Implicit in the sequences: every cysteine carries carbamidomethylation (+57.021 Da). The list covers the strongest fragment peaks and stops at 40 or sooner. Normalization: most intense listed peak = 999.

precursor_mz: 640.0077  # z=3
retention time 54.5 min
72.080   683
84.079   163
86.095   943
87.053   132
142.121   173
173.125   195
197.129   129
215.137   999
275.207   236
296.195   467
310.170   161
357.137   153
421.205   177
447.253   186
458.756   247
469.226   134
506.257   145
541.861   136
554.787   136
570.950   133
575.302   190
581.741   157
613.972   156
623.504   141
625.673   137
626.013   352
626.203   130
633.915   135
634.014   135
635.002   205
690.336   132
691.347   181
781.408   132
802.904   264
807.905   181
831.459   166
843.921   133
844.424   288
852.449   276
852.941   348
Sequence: VTISK[+43.0058]DDTVILDGAGDKK - 35% or anything else - 65%
Peak identities: {"86.095": "immonium L/I", "72.080": "immonium V", "296.195": "b3-H2O", "802.904": "y15++", "458.756": "y9++", "275.207": "y2", "173.125": "a2", "447.253": "y4", "84.079": "immonium K-NH3", "690.336": "y7"}

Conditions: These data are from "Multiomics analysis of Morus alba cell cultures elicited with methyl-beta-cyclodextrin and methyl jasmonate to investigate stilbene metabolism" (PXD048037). Source species: Morus alba. Sample details: material: suspension culture cells; extract: total protein, phenol extraction, tryptic digest. Proteolytic enzyme: trypsin. Acquisition details: instrument 6550 iFunnel Q-TOF LC/MS, fragmentation CID.